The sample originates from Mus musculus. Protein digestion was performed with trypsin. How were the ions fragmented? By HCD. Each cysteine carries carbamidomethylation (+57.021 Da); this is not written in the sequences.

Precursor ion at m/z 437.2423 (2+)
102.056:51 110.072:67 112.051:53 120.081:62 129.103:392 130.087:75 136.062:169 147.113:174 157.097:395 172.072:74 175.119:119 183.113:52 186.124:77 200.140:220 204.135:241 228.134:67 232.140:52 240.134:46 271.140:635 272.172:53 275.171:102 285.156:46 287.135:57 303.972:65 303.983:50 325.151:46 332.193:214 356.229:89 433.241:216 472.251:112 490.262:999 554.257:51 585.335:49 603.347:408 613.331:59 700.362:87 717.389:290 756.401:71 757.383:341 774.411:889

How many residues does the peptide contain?
Residue count: 10.

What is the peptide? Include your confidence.
VGNLGTGAGK (0.99)

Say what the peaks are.
- 129.103: a2
- 130.087: y1-NH3
- 147.113: y1
- 157.097: b2
- 172.072: internal GN
- 186.124: y2-H2O
- 200.140: internal NL-CO
- 204.135: y2
- 228.134: internal NL
- 271.140: b3
- 275.171: y3
- 285.156: internal GNL
- 287.135: internal GTGA
- 332.193: y4
- 433.241: y5
- 472.251: y6-H2O
- 490.262: y6
- 585.335: y7-H2O
- 603.347: y7
- 700.362: y8-NH3
- 717.389: y8
- 756.401: y9-H2O
- 757.383: y9-NH3
- 774.411: y9

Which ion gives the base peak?
The signal at m/z 490.262 is annotated y6: the last 6 residues (GTGAGK), charge 1+.